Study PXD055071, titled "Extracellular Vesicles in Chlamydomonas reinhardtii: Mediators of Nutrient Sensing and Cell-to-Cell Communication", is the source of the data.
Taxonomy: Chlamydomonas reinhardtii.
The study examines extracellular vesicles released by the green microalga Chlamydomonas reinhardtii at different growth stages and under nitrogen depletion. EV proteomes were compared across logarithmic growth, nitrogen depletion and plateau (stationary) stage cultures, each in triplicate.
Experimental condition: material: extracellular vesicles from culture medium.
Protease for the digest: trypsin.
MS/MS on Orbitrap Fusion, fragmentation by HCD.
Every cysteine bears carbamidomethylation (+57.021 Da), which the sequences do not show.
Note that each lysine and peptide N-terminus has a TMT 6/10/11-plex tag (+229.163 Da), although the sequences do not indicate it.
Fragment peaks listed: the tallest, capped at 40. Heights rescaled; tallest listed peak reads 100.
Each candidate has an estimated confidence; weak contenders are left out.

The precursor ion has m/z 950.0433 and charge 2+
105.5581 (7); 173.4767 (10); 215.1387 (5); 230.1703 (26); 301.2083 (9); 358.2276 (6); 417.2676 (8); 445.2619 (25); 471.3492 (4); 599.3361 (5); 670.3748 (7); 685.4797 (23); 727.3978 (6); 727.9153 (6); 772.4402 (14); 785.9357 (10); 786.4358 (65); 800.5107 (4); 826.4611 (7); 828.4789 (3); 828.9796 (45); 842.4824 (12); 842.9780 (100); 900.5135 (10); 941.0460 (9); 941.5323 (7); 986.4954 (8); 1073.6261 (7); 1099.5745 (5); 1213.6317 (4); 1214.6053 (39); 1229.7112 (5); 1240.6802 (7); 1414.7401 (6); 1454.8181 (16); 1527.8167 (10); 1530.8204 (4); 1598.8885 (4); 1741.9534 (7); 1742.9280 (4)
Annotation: y2 +PV 215.1387; y4 +KL 685.4797; y5 +D 800.5107; y7 +CI 1073.6261; y9 +GV 1229.7112; y12 +PGA 1454.8181; y12^2+ 727.9153; y14 +GS 1598.8885; b1 +A 301.2083; b2 +G 358.2276; b3 +S 445.2619; b5 +PG 599.3361; b6 +A 670.3748; b7 +G 727.3978; b8 +V 826.4611; b9 +C 986.4954; b10 +I 1099.5745; b11 +D 1214.6053; b12^2+ +K 786.4358; b13^2+ +L 842.9780; a3 417.2676; precursor-H2O^2+ 941.0460; precursor-NH3^2+ 941.5323; internal KL 471.3492; intact tag 230.1703
Peptide call: AGSPGAGVCIDKLPV (prob. 0.99)
Mods: only the fixed ones; Calculated monoisotopic mass: 1898.0701 Da; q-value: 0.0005; Neutral mass: 1898.072 Da; Residues whose order the peaks leave open: P4-G5, P14-V15